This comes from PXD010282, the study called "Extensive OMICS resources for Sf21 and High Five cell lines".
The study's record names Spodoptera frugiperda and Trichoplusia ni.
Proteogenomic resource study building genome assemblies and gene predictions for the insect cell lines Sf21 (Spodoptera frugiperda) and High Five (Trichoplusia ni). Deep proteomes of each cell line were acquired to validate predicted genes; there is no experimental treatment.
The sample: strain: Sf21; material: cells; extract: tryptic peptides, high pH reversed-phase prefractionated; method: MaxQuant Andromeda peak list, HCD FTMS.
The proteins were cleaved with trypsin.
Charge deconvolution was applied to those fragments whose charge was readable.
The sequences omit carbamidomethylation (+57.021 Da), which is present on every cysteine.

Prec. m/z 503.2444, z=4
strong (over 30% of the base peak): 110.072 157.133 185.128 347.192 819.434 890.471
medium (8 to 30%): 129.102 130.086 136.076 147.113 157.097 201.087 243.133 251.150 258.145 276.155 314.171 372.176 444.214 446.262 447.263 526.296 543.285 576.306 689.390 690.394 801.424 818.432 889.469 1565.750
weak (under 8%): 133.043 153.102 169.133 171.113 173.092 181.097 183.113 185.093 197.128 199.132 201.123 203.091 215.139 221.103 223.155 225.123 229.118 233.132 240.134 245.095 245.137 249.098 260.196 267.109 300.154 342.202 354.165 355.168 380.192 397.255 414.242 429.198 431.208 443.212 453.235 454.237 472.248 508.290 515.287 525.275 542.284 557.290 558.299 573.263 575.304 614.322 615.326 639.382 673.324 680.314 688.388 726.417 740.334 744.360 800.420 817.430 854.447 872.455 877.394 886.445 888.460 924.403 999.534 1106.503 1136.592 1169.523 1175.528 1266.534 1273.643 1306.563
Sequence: SPM(+15.99)IYEHHICSLEHLK
Match confidence: high
Mods: oxidation on M3
Precursor mass error: -0.7 ppm
Labelled peaks: imm H at 110.072; y1-H2O at 129.102; y1-NH3 at 130.086; imm C(cam) at 133.043; imm Y at 136.076; y1 at 147.113; a2 at 157.097; b2 at 185.093; y3++ at 199.132; y2 at 260.196; y3 at 397.255; y4-H2O at 508.290; y4 at 526.296; y5 at 639.382; b6-CH4SO at 673.324; y6 at 726.417; y7 at 886.445; y8 at 999.534; b9-H2O at 1106.503; y9 at 1136.592; b10-H2O at 1266.534; y10 at 1273.643; y12 at 1565.750